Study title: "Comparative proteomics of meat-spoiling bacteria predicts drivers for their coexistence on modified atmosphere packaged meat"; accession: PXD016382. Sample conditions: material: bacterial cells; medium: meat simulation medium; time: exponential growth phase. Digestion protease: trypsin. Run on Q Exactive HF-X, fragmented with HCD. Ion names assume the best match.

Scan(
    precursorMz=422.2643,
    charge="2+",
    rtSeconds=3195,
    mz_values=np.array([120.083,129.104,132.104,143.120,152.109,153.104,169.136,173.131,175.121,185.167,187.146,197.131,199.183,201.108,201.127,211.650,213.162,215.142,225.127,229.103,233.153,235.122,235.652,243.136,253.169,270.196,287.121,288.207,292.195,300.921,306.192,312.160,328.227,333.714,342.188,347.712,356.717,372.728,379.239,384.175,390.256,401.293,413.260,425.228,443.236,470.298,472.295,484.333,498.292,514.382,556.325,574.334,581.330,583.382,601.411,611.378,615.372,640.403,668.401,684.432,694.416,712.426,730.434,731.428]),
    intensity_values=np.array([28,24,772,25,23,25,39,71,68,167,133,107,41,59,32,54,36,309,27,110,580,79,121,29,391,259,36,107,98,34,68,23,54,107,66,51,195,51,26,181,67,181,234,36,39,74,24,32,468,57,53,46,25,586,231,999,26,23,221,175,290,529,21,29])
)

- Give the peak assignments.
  {"611.378": "b5", "132.104": "y1", "583.382": "a5", "233.153": "y2", "712.426": "b6", "498.292": "b4", "253.169": "b2-NH3", "215.142": "y2-H2O", "694.416": "b6-H2O", "270.196": "b2", "413.260": "parent-H2O²⁺", "356.717": "b6²⁺", "684.432": "a6", "229.103": "int. PM", "470.298": "a4", "306.192": "b5²⁺", "342.188": "int. PML", "201.108": "int. PM-CO", "328.227": "y3-H2O", "556.325": "y5-H2O", "347.712": "b6-H2O²⁺", "574.334": "y5", "443.236": "int. PMLT", "730.434": "y6"}

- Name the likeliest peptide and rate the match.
  LRPMLTL, 0.95